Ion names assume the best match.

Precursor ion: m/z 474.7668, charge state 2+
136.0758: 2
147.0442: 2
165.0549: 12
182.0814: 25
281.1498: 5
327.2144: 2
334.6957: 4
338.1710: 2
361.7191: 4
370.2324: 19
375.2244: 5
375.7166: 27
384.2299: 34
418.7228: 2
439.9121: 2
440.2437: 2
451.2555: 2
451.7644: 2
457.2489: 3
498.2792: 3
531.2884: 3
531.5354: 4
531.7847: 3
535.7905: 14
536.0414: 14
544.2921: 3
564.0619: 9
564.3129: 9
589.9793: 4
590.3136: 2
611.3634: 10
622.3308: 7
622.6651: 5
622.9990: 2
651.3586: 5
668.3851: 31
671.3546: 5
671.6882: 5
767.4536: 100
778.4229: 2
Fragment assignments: y1 182.0814, y2 281.1498, y3 338.1710, y4 451.2555, y7 778.4229, b3 327.2144, b5 498.2792, b6 611.3634, b7 668.3851, b7++ 334.6957, b8 767.4536, b7-NH3 651.3586, b8-H2O++ 375.2244, b8-NH3++ 375.7166, immonium Y 136.0758
Best match: VARGNLGVY (99%)
Modifications: none
Formula: C42H69N13O12
Calculated monoisotopic mass: 947.5189 Da
Intensity explained: 57%
Backbone bonds with an ion: 6 of 8
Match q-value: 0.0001
From protein: CD2 antigen cytoplasmic tail-binding protein 2 (CD2BP2, O95400)
Position in protein: 210-218
Taxon: Homo sapiens
Precursor neutral mass: 947.519 Da

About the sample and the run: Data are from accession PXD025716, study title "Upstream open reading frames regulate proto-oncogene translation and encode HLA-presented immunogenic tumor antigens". The sample derives from Homo sapiens. Conditions of this sample: material: CD34-enriched hematopoietic progenitor cells from mobilized blood; clinical group: benign (no hematological malignancy); extract: HLA class I peptides (W6/32 immunoaffinity); method: nano-LC-MS/MS, Orbitrap Fusion Lumos, CID, positive. The peptides were analyzed without enzymatic digestion. Dissociation method: CID.